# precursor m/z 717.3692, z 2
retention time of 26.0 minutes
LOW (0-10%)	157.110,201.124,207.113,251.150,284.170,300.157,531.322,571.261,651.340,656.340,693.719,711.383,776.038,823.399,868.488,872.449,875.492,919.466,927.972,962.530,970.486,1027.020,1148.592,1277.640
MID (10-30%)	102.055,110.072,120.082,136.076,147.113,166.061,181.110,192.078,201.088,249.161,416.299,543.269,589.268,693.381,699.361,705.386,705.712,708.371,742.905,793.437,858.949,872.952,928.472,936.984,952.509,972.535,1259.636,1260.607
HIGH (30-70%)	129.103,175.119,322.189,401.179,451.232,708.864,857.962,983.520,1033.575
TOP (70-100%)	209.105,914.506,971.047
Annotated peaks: imm. E (102.055); imm. F (120.082); y1-H2O (157.110); y1 (175.119); b3 (401.179); y3 (451.232); b6 (656.340); p-H2O++ (708.371); p-NH3++ (708.864); b8 (868.488); b9 (983.520); y9 (1033.575); y10 (1148.592); b11 (1259.636); y11-NH3 (1260.607); y11 (1277.640)
Best hit: REDGVVLVDFER, 0.90
Modified residues: none | Formula: C62H100N18O21 | Intensity explained: 32% | Backbone bonds with an ion: 7 of 11 | Protein match: 4Fe-4S ferredoxin-type, iron-sulphur binding domain protein (DEACI_1723, A0A8S0X0I1) | Position in protein: 99-110 | Organism: Acididesulfobacillus acetoxydans | Precursor neutral mass: 1432.724 Da

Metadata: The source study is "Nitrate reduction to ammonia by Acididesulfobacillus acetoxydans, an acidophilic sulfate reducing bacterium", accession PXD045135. Sample: Acididesulfobacillus acetoxydans. Recorded for this sample: strain: DSM 29876; material: cells; medium: anoxic basal medium with glycerol and yeast extract; time: mid-exponential phase; treatment: nitrate as electron acceptor (20 mM nitrate). Enzymatic digestion was performed using trypsin. Setup: Orbitrap Exploris 480, HCD.